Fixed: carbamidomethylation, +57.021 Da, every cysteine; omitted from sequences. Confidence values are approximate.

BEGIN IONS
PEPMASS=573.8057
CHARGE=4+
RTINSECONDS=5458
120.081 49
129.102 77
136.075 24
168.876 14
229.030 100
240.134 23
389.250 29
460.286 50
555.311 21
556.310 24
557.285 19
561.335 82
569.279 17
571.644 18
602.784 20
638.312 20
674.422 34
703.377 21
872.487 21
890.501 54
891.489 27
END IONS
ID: KEPSIKCVDM(+15.99)VVSELTATIR
Estimated confidence: fairly high, 90%
Competing matches: none found
Molecular formula: C97H170N26O33S2 | Calculated mass: 2291.1865 Da | Precursor error: +3.1 ppm | Explained intensity: 45% | Protein: Isoform 2 of Dynamin-1 (DNM1, Q05193-2) | Position in protein: 421-440 | Taxon: Homo sapiens | Precursor neutral mass: 2291.194 Da | Residues whose order the peaks leave open: K1-I5, K6-M10, S13-E14, T18-R20
Matched peaks: 240.134 -> b2-H2O, 389.250 -> y3, 460.286 -> y4, 555.311 -> b5, 561.335 -> y5, 602.784 -> b10^2, 674.422 -> y6, 872.487 -> y8-H2O, 890.501 -> y8

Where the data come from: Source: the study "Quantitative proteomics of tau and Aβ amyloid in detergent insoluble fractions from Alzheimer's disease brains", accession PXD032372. Species sampled: Homo sapiens. The sample: material: frontal cortex; clinical group: Alzheimer's disease. The peptides come from proteins digested with Lys-N. Precursors were fragmented using HCD; instrument: Orbitrap Eclipse.